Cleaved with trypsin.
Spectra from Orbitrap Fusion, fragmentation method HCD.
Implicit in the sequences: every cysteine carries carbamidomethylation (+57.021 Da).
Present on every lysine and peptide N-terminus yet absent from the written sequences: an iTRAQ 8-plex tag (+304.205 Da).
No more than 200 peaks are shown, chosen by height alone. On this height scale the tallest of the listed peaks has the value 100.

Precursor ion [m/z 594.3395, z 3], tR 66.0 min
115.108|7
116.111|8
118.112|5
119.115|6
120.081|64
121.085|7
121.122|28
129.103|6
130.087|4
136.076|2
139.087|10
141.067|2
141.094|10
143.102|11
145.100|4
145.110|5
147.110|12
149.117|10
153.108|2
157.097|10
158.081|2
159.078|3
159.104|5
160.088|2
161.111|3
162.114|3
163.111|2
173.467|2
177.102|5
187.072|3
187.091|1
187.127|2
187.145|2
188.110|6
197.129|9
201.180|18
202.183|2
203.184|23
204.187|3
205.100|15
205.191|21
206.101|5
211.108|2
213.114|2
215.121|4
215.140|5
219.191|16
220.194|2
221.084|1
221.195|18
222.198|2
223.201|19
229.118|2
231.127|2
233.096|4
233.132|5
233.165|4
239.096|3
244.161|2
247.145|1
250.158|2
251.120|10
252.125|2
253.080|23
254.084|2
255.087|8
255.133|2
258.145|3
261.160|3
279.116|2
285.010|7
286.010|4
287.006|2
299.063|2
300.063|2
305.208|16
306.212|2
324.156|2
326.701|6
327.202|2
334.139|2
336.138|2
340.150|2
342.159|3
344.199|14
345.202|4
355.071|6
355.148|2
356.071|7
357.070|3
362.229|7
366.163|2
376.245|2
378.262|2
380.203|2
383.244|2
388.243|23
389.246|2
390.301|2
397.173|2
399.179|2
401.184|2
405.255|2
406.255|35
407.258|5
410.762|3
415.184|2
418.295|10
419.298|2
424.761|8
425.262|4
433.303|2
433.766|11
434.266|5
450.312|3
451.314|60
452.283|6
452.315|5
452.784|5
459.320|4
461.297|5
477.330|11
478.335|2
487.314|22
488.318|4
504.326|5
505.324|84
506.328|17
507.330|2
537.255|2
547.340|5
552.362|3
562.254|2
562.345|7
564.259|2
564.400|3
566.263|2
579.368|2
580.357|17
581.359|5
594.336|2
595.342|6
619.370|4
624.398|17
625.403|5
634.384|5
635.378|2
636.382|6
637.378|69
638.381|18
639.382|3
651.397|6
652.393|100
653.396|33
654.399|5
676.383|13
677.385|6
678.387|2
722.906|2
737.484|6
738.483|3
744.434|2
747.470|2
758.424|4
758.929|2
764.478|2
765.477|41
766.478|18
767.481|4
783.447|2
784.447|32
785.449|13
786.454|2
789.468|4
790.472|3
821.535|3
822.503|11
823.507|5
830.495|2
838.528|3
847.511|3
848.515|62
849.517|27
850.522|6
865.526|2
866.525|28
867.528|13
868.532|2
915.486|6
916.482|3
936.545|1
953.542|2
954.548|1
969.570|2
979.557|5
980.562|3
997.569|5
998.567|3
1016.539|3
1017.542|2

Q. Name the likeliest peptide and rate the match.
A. TVFLTMFGEK
Certainty: 0.99

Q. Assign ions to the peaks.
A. 115.108 tag reporter; 116.111 tag reporter; 118.112 tag reporter; 119.115 tag reporter; 121.122 tag reporter; 187.072 GE internal; 187.145 LT-CO internal; 197.129 LT-H2O internal; 205.100 TM-CO internal; 206.101 TM-CO internal iso1; 215.140 LT internal; 233.096 TM internal; 233.165 FL-CO internal; 247.145 VF internal; 251.120 MF-CO internal; 252.125 MF-CO internal iso1; 261.160 FL internal; 279.116 MF internal; 334.139 FGE internal; 336.138 MFG internal; 378.262 a1+; 406.255 b1+; 407.258 b1+ iso1; 433.303 y1-H2O+; 451.314 y1+; 452.315 y1+ iso1; 477.330 a2+; 478.335 a2+ iso1; 487.314 b2-H2O+; 488.318 b2-H2O+ iso1; 505.324 b2+; 506.328 b2+ iso1; 507.330 b2+ iso2; 562.345 y2-H2O+; 580.357 y2+; 581.359 y2+ iso1; 594.336 precursor+++; 619.370 y3-H2O+; 624.398 a3+; 625.403 a3+ iso1; 634.384 b3-H2O+; 637.378 y3+; 638.381 y3+ iso1; 639.382 y3+ iso2; 652.393 b3+; 653.396 b3+ iso1; 654.399 b3+ iso2; 737.484 a4+; 738.483 a4+ iso1; 747.470 b4-H2O+; 765.477 b4+; 766.478 b4+ iso1; 767.481 b4+ iso2; 784.447 y4+; 785.449 y4+ iso1; 786.454 y4+ iso2; 838.528 a5+; 848.515 b5-H2O+; 849.517 b5-H2O+ iso1; 850.522 b5-H2O+ iso2; 866.525 b5+; 867.528 b5+ iso1; 868.532 b5+ iso2; 915.486 y5+; 916.482 y5+ iso1; 969.570 a6+; 979.557 b6-H2O+; 980.562 b6-H2O+ iso1; 997.569 b6+; 998.567 b6+ iso1; 1016.539 y6+; 1017.542 y6+ iso1

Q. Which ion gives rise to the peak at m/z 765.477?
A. m/z 765.477 is identified as b4+, representing the first 4 residues (TVFL), charge 1+.

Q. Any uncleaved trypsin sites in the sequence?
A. Count: 0.

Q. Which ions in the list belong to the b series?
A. b1, b2, b3, b4, b5 and b6.